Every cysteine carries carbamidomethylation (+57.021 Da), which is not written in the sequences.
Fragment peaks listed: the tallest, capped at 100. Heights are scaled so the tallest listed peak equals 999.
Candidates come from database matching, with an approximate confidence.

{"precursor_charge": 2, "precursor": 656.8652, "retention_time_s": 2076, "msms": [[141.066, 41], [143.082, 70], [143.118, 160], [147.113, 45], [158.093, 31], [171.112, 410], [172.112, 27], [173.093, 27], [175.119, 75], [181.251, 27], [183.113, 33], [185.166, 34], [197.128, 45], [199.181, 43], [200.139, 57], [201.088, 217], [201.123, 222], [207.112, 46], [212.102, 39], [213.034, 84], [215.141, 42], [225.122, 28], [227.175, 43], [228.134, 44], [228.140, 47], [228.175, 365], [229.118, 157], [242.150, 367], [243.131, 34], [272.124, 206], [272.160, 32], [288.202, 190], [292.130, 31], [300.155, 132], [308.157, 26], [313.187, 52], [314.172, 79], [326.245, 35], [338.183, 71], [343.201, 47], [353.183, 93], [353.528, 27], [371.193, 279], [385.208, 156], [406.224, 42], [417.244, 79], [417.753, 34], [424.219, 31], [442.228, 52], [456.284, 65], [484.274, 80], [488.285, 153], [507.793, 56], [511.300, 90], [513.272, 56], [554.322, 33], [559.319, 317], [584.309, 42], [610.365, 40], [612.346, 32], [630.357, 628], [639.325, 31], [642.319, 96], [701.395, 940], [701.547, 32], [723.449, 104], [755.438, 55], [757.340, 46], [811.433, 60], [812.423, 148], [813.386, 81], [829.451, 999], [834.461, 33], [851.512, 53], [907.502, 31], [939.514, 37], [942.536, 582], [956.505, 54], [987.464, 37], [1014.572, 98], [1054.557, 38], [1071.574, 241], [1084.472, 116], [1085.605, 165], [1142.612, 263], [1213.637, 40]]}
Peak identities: {"175.119": "y1", "288.202": "y2", "417.244": "y3", "488.285": "y4", "559.319": "y5", "630.357": "y6", "701.395": "y7", "829.451": "y8", "942.536": "y9", "1071.574": "y10", "1142.612": "y11", "1213.637": "y12", "171.112": "b2", "242.150": "b3", "371.193": "b4", "484.274": "b5", "158.093": "y1-NH3", "811.433": "y8-H2O", "812.423": "y8-NH3", "406.224": "y8-H2O^2", "1054.557": "y10-NH3", "353.183": "b4-H2O", "143.118": "a2", "456.284": "a5", "143.082": "internal AA", "173.093": "internal AE-CO", "201.088": "internal AE", "272.124": "internal AAE", "313.187": "internal LQA", "314.172": "internal AEL", "385.208": "internal AAEL", "442.228": "internal AELQ"}
Ranking:
- VAAELQAAAAELR, probability 99%
Intensity explained: 68%
Cleavages seen: 12 of 12
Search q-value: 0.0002
Observed mass: 1311.716 Da
Residues whose order the peaks leave open: none
Apparently also in the isolation window: DIAYQLVHNIK, charge 2, m/z 657.36; its peaks: y1 147.113, b2 229.118, b3 300.155, y4 511.300, y5 610.365, y6 723.449, y7 851.512, y8 1014.572, y9 1085.605

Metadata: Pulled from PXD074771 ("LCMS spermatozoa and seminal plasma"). The sample was sourced from Equus caballus. Enzymatic digestion was performed using trypsin. Instrument: Q Exactive HF (fragmentation by HCD).